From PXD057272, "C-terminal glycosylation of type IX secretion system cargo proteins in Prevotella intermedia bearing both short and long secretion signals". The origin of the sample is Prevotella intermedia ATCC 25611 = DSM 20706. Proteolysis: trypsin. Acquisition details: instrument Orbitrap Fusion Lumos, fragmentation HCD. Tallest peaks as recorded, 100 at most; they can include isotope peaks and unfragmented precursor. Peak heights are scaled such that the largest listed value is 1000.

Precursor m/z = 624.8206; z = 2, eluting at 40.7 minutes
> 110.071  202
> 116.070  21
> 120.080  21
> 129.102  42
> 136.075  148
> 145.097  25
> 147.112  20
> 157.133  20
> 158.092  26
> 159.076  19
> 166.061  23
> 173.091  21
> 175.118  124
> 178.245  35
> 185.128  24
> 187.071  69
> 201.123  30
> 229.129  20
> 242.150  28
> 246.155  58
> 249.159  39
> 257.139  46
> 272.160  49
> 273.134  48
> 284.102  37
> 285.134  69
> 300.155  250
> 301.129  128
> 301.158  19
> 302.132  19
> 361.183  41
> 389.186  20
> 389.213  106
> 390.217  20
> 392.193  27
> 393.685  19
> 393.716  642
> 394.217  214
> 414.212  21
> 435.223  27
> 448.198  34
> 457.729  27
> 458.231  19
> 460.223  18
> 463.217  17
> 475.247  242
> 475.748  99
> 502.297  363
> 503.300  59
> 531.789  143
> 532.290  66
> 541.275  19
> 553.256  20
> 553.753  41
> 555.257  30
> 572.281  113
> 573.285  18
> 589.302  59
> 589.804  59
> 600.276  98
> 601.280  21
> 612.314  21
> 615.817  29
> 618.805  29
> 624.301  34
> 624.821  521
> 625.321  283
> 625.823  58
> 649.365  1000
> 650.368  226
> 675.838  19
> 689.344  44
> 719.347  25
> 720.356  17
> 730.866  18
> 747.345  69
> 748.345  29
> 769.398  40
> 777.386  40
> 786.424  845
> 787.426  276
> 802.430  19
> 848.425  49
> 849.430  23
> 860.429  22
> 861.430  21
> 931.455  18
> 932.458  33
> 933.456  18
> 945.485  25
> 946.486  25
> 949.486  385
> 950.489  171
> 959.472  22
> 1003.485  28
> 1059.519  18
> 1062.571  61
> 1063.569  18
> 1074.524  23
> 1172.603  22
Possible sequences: {"ADIYHFIE[Methyl]AR": "90%"}
Chemical formula: C58H85N15O16; Monoisotopic mass: 1247.6299 Da; Explained intensity: 88%; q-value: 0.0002
Assigned peaks: Imm-H = 110.071; Imm-F = 120.080; Imm-Y = 136.075; y1-NH3 = 158.092; a2 = 159.076; y1 = 175.118; b2 = 187.071; y2-NH3 = 229.129; y2 = 246.155; int. HF-CO = 257.139; a3 = 272.160; int. YH-CO = 273.134; int. HF = 285.134; b3 = 300.155; int. YH = 301.129; b3 13C = 301.158; int. YH 13C = 302.132; y3 = 389.213; y3 13C = 390.217; y6^2+ = 393.716; y6^2+ 13C = 394.217; int. IYH = 414.212; a4 = 435.223; int. YHF = 448.198; b4 = 463.217; y7^2+ = 475.247; y7^2+ 13C = 475.748; y4 = 502.297; y4 13C = 503.300; y8^2+ = 531.789; y8^2+ 13C = 532.290; int. HFIE[Methyl] = 541.275; a5 = 572.281; a5 13C = 573.285; y9^2+ = 589.302; y9^2+ 13C = 589.804; b5 = 600.276; b5 13C = 601.280; precursor-H2O^2+ = 615.817; precursor^2+ = 624.821; precursor^2+ 13C = 625.321; precursor^2+ 13C2 = 625.823; y5 = 649.365; y5 13C = 650.368; a6 = 719.347; a6 13C = 720.356; b6 = 747.345; b6 13C = 748.345; y6-NH3 = 769.398; y6 = 786.424; y6 13C = 787.426; b7 = 860.429; b7 13C = 861.430; y7-NH3 = 932.458; y7-NH3 13C = 933.456; y7 = 949.486; y7 13C = 950.489; b8 = 1003.485; y8 = 1062.571; y8 13C = 1063.569; b9 = 1074.524